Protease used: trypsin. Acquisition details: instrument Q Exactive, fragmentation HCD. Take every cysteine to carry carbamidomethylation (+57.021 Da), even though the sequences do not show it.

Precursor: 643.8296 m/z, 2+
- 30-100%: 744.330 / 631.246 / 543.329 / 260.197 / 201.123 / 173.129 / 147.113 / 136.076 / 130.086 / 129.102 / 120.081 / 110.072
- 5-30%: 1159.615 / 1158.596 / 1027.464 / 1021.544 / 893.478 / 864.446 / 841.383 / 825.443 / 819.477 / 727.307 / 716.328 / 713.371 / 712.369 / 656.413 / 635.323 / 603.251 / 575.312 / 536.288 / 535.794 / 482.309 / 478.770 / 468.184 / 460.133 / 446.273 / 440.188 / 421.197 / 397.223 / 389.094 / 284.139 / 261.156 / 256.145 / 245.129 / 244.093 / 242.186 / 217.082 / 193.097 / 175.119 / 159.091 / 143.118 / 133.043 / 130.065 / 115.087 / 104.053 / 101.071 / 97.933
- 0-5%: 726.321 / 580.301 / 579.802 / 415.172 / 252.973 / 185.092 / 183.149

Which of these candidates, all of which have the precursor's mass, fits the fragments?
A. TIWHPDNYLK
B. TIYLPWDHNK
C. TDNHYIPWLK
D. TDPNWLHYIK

C

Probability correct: 99%
Ion assignments:
y1	147.113
y2	260.197
y3	446.273
y4	543.329
y5	656.413
y6	819.477
y7++	478.770
y8++	535.794
b2	217.082
b4	468.184
b5	631.246
b6	744.330
b7	841.383
b7++	421.197
b8	1027.464
y1-H2O	129.102
y1-NH3	130.086
y2-H2O	242.186
b6-H2O	726.321
b6-NH3	727.307
a4	440.188
a5	603.251
precursor-NH3++	635.323
internal-PW-CO	256.145
internal-PW	284.139
internal-IPW	397.223
internal-NHY	415.172
H immonium	110.072
Y immonium	136.076
W immonium	159.091